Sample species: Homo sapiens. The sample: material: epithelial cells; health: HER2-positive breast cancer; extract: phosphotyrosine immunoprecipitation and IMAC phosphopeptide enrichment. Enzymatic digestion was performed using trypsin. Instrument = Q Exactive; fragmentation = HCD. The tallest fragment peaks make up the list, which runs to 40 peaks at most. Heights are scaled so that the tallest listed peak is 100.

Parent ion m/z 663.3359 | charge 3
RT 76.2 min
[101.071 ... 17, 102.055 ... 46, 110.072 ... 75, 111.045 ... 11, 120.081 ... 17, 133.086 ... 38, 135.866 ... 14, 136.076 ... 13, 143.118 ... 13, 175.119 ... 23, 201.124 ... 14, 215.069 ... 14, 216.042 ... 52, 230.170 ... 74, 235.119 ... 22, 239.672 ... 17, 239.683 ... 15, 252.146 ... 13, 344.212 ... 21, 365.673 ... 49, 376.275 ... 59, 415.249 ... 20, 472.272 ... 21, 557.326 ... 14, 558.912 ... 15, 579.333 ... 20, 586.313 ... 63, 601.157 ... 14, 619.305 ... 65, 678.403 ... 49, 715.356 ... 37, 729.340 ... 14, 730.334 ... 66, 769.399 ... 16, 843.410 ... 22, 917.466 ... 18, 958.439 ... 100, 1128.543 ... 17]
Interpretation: [TMT6plex]-NAGNEQDLGIQY[Phospho]K[TMT6plex]
Confidence in the match: 0.99
Error: +2.1 ppm; Matched intensity: 64%; Bonds covered: 11 of 12; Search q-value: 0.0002
Interpreted peaks: 101.071 immonium Q | 102.055 immonium E | 136.076 immonium Y | 216.042 immonium Y(ph) | 230.170 whole tag | 344.212 b1 | 365.673 y3-NH3 2+ | 376.275 y1 | 415.249 b2 | 472.272 b3 | 586.313 b4 | 619.305 y2 | 715.356 b5 | 730.334 y3-NH3 | 843.410 b6 | 917.466 y5 | 958.439 b7 | 1128.543 b9